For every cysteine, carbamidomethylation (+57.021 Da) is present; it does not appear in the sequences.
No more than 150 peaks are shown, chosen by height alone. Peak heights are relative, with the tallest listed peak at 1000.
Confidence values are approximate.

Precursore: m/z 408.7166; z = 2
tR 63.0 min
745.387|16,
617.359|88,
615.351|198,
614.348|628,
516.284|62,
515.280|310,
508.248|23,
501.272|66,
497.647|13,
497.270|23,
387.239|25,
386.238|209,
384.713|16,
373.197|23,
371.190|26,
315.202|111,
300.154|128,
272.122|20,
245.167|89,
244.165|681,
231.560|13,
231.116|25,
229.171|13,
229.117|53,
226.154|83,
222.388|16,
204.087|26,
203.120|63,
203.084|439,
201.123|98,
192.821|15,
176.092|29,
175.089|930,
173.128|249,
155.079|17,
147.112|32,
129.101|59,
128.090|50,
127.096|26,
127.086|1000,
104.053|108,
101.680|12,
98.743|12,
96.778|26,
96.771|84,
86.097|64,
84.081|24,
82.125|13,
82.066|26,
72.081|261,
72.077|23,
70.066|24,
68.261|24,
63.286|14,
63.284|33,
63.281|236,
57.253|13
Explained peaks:
y1 +K	147.112
y2 +P	244.165
y3 +A	315.202
y4 +A	386.238
y5 +E	515.280
y6 +V	614.348
y7 +M	745.387
y7^2	373.197
b2 +AM	203.084
y1-H2O	129.101
y2-H2O	226.154
y5-H2O	497.270
a2	175.089
internal VE-CO	201.123
internal MV-CO	203.120
internal VE	229.117
internal MV	231.116
internal EAA	272.122
internal VEA	300.154
internal VEAA	371.190
Imm-P	70.066
Imm-V	72.081
Imm-K-NH3	84.081
Imm-M	104.053
a2 iso1	176.092
b2 iso1	204.087
y2 iso1	245.167
y4 iso1	387.239
y5 iso1	516.284
y6 iso1	615.351
Top candidate: AMVEAAPK
ID confidence: very strong
Other possibilities: none
Modified residues: none; Bonds covered: 7 of 7; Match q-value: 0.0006; Stretches of unproven order: none

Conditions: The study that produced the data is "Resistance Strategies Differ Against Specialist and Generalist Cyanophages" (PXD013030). Sample conditions: organism: Synechococcus; treatment: cyanophage infection. Digestion: trypsin. MS2 spectra: HCD, acquired on Q Exactive.